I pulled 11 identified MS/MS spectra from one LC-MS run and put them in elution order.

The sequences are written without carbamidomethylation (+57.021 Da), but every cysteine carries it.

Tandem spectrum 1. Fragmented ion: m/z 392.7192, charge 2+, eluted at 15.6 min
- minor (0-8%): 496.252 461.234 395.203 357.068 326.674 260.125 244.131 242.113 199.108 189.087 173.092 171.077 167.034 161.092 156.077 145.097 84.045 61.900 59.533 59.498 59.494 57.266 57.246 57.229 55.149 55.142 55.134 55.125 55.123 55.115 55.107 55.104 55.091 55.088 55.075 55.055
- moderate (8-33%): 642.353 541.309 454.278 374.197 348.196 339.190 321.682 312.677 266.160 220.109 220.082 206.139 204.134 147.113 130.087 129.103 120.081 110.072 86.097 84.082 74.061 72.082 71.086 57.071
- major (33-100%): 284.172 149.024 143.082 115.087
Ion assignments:
147.113 y1
284.172 y2
454.278 y4
541.309 y5
642.353 y6
321.682 y6++
143.082 b2
244.131 b3
129.103 y1-H2O
130.087 y1-NH3
266.160 y2-H2O
312.677 y6-H2O++
348.196 y7-H2O++
115.087 a2
145.097 int AT-CO
161.092 int TS-CO
171.077 int TS-H2O
173.092 int AT
189.087 int TS
242.113 int ATS-H2O
260.125 int ATS
395.203 int SAVH
72.082 imm. V
74.061 imm. T
84.082 imm. K-NH3
110.072 imm. H
Match: AATSAVHK
Est. probability: 0.99
Other contenders: none found
Modifications: none; Chemical formula: C33H57N11O11

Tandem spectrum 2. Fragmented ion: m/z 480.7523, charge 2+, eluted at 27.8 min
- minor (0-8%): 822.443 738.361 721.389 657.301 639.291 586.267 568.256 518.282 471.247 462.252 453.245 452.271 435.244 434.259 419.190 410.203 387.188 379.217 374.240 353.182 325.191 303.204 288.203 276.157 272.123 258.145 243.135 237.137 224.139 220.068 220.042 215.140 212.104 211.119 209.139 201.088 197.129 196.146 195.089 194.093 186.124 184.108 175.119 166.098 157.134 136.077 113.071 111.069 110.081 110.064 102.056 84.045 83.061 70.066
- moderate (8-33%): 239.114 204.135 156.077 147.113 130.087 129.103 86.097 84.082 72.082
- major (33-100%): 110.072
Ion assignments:
147.113 y1
204.135 y2
303.204 y3
374.240 y4
721.389 y7
822.443 y8
239.114 b2
586.267 b5
657.301 b6
129.103 y1-H2O
130.087 y1-NH3
186.124 y2-H2O
568.256 b5-H2O
639.291 b6-H2O
738.361 b7-H2O
211.119 a2
471.247 parent-H2O++
201.088 int AE
272.123 int AEA
419.190 int FAEA
72.082 imm. V
84.045 imm. E-H2O
84.082 imm. K-NH3
102.056 imm. E
110.072 imm. H
Match: HTFAEAVGK via the M+1 peak
Est. probability: 0.90
Other contenders: none found
Modifications: none; Chemical formula: C43H66N12O13

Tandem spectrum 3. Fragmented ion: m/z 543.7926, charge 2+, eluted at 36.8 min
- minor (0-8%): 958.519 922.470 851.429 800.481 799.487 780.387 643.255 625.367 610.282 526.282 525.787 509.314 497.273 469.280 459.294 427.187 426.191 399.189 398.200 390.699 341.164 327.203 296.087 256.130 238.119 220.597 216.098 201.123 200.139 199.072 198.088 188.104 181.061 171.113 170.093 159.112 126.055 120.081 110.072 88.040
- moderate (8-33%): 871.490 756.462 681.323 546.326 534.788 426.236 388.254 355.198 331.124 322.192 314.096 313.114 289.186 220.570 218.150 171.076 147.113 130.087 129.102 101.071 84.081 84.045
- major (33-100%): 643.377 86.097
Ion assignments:
147.113 y1
218.150 y2
289.186 y3
388.254 y4
459.294 y5
546.326 y6
643.377 y7
322.192 y7++
756.462 y8
871.490 y9
958.519 y10
216.098 b2
331.124 b3
129.102 y1-H2O
130.087 y1-NH3
200.139 y2-H2O
201.123 y2-NH3
625.367 y7-H2O
198.088 b2-H2O
199.072 b2-NH3
313.114 b3-H2O
314.096 b3-NH3
427.187 b4-NH3
610.282 b6-H2O
681.323 b7-H2O
780.387 b8-H2O
851.429 b9-H2O
922.470 b10-H2O
101.071 a1
188.104 a2
534.788 parent-H2O++
171.113 int AV
238.119 int PSA-H2O
256.130 int PSA
355.198 int PSAV
426.236 int PSAVA
497.273 int PSAVAA
84.045 imm. Q-NH3
84.081 imm. K-NH3
86.097 imm. L/I
88.040 imm. D
Match: QSDLPSAVAAK
Est. probability: 0.99
Other contenders: none found
Modifications: none; Chemical formula: C46H79N13O17

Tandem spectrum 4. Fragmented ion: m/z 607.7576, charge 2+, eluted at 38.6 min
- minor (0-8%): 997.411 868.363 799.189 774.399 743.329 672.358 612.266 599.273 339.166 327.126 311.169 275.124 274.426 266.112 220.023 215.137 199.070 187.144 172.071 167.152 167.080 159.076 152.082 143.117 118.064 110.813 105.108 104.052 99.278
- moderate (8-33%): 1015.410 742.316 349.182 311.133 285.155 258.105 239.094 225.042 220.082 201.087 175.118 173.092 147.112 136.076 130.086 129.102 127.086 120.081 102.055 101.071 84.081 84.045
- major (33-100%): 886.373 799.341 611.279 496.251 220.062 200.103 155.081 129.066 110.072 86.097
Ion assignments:
175.118 y1
349.182 y3
496.251 y4
611.279 y5
742.316 y6
799.341 y7
886.373 y8
1015.410 y9
129.066 b2
200.103 b3
868.363 y8-H2O
997.411 y9-H2O
311.133 b4-H2O
101.071 a2
173.092 int AE-CO
201.087 int AE
84.045 imm. E-H2O
102.055 imm. E
104.052 imm. M
120.081 imm. F
Match: AGAESGMDFSSR
Est. probability: 0.99
Other contenders: none found
Modifications: none; Chemical formula: C48H75N15O20S

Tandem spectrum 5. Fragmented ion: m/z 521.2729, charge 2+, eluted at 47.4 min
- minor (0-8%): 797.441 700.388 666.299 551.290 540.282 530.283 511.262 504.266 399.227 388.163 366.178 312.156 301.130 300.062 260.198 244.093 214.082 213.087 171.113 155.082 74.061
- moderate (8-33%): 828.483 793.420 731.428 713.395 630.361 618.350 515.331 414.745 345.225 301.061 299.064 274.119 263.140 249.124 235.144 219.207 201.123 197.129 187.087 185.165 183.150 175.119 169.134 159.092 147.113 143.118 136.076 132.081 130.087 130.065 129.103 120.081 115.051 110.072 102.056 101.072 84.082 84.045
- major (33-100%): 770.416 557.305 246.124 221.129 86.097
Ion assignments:
175.119 y1
515.331 y5
630.361 y6
793.420 y7
249.124 b2
74.061 a1
221.129 a2
120.081 imm. F
136.076 imm. Y
Match: TFYDAAVVR
Est. probability: 0.98
Other contenders: none found
Modifications: none; Chemical formula: C48H72N12O14

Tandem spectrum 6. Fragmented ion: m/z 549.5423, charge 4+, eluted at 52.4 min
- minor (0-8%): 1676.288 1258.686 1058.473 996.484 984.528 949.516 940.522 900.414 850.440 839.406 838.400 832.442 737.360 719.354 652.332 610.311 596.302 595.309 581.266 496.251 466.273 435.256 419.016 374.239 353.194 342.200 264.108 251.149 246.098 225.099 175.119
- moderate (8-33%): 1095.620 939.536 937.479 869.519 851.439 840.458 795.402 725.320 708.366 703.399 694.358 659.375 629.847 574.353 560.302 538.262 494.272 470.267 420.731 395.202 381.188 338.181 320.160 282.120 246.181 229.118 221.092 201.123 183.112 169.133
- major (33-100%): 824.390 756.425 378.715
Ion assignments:
246.181 y2
574.353 y5
703.399 y6
840.458 y7
420.731 y7++
939.536 y8
470.267 y8++
1095.620 y10
1258.686 y11
629.847 y11++
851.439 y16++
381.188 b4
494.272 b5
595.309 b6
652.332 b7
824.390 b9
937.479 b10
353.194 a4
264.108 int GSH-H2O
282.120 int GSH
320.160 int YGV
338.181 int SHI
395.202 int GSHI
Match: VGSHITGGDLYGVVHENTLVK
Est. probability: 0.99
Other contenders: none found
Modifications: none; Chemical formula: C97H155N27O31
Apparently also in the isolation window: LDLPVGENLK [z=2] - b2 229.118, b3 342.200, y3 374.239, y5 560.302, y6 659.375, y7 756.425

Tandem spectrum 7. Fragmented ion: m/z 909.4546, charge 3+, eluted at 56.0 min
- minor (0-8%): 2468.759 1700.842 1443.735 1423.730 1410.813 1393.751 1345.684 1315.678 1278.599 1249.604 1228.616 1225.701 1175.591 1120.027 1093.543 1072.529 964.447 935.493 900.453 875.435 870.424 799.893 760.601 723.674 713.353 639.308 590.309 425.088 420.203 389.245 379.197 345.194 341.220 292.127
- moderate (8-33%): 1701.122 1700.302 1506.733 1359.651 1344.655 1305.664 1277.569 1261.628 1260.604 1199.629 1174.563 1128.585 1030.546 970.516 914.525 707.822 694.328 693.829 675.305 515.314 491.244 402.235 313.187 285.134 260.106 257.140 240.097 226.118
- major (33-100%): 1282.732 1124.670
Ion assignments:
389.245 y3
970.516 y9
1128.585 y11
1199.629 y12
285.134 b2
1277.569 b11
639.308 b11++
707.822 b12++
799.893 b14++
1120.027 b21++
694.328 b6-H2O
870.424 b16-NH3++
257.140 a2
Match: HFQELGHDVVDHLAGTPDAQAVEIK
Est. probability: 0.90
Other contenders: none found
Modifications: none; Chemical formula: C120H184N34O39
Apparently also in the isolation window: LAQFVDDGGNVLVAGSEK [z=2] - b3 313.187, y5 491.244, y6 590.309, y11 1030.546, y13 1260.604, y15 1506.733

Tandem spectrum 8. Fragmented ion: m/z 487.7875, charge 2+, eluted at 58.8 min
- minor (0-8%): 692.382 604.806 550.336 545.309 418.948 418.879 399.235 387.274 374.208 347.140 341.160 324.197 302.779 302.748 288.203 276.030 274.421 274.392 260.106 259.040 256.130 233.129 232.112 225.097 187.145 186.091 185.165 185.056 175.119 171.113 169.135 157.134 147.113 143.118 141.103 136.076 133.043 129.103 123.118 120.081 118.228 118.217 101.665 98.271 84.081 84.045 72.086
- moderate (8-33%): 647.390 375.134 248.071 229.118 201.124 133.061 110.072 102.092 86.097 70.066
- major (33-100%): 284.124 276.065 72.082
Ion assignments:
175.119 y1
387.274 y3
550.336 y4
647.390 y5
324.197 y5++
229.118 b2
201.124 a2
374.208 int PYL
70.066 imm. P
72.082 imm. V
86.097 imm. L/I
136.076 imm. Y
Match: DLVPYLVR
Est. probability: 0.95
Other contenders: none found
Modifications: none; Chemical formula: C46H75N11O12

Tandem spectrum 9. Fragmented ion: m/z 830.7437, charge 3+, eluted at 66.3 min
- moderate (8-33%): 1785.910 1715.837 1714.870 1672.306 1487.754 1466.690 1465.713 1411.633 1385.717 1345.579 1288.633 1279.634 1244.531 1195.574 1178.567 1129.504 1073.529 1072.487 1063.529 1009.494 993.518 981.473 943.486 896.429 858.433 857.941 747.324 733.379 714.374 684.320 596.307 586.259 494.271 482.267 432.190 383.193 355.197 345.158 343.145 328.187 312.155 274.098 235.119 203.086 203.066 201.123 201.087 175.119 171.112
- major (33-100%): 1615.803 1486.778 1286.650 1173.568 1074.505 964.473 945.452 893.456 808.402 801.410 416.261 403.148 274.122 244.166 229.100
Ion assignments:
175.119 y1
416.261 y3
808.402 y6
945.452 y7
1074.505 y8
1173.568 y9
1286.650 y10
1385.717 y11
1486.778 y12
1615.803 y13
1714.870 y14
857.941 y14++
1785.910 y15
893.456 y15++
993.518 y17++
1073.529 y18++
274.122 b3
345.158 b4
171.112 int VA
201.123 int TV
203.086 int AM
432.190 int ACTV
Match: AAMACTVAVETVIVEHYNDQLR
Est. probability: 0.99
Other contenders: none found
Modifications: only the fixed ones; Chemical formula: C106H172N30O35S2

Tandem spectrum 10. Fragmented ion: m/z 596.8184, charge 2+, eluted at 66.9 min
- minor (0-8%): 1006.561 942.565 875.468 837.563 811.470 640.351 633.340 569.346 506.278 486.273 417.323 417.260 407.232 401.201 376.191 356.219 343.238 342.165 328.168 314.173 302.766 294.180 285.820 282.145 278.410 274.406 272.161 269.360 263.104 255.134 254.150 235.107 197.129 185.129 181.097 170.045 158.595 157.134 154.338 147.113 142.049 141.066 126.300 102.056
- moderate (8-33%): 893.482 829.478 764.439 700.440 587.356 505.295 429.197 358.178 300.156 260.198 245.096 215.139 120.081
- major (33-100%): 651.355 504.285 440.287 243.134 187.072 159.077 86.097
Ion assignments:
147.113 y1
260.198 y2
407.232 y3
504.285 y4
651.355 y5
764.439 y6
893.482 y7
1006.561 y8
187.072 b2
300.156 b3
429.197 b4
440.287 y4-CH4SO
486.273 y4-H2O
587.356 y5-CH4SO
700.440 y6-CH4SO
829.478 y7-CH4SO
875.468 y7-H2O
942.565 y8-CH4SO
282.145 b3-H2O
159.077 a2
272.161 a3
401.201 a4
157.134 int AL-CO
185.129 int AL
215.139 int LE-CO
243.134 int LE
245.096 int PM[Oxidation]
314.173 int ALE
356.219 int LEL
358.178 int PM[Oxidation]L
86.097 imm. L/I
102.056 imm. E
120.081 imm. F
Match: DALELFPM[Oxidation]LK
Est. probability: 0.99
Other contenders: none found
Modifications: oxidation on M8; Chemical formula: C55H89N11O16S

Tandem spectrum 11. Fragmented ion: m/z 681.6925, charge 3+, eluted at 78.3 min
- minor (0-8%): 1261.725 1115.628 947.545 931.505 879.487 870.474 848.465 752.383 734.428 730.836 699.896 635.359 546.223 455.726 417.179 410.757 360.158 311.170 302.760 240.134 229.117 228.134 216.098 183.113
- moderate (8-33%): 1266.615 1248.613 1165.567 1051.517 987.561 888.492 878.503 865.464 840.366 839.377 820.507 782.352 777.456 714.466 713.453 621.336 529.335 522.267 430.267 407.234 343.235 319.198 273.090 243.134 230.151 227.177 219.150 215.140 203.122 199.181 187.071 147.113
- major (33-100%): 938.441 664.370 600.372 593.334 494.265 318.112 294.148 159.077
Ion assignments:
147.113 y1
294.148 y2
407.234 y3
494.265 y4
593.334 y5
664.370 y6
777.456 y7
878.503 y8
1261.725 y12
699.896 y13++
187.071 b2
318.112 b3
417.179 b4
546.223 b5
782.352 b7
839.377 b8
938.441 b9
1051.517 b10
1165.567 b11
1266.615 b12
230.151 y2-CH4SO
343.235 y3-CH4SO
430.267 y4-CH4SO
529.335 y5-CH4SO
600.372 y6-CH4SO
713.453 y7-CH4SO
1248.613 b12-H2O
159.077 a2
215.140 int TI
216.098 int NT
228.134 int LN
229.117 int VE
360.158 int MVE
Match: DAMVEVHGVLNTIAVSLM[Oxidation]K
Est. probability: 0.99
Other contenders: none found
Modifications: oxidation on M18; Chemical formula: C88H151N23O28S2

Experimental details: The biological source of the sample is Drosophila melanogaster. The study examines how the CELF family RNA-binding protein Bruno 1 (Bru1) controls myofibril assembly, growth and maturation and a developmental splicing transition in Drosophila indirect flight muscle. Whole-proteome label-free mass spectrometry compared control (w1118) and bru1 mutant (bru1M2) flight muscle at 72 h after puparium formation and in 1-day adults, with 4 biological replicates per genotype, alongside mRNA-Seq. Sample conditions: material: flight muscle. Digestion protease: trypsin. Mass spectrometer: Q Exactive HF. Fragmentation method: HCD.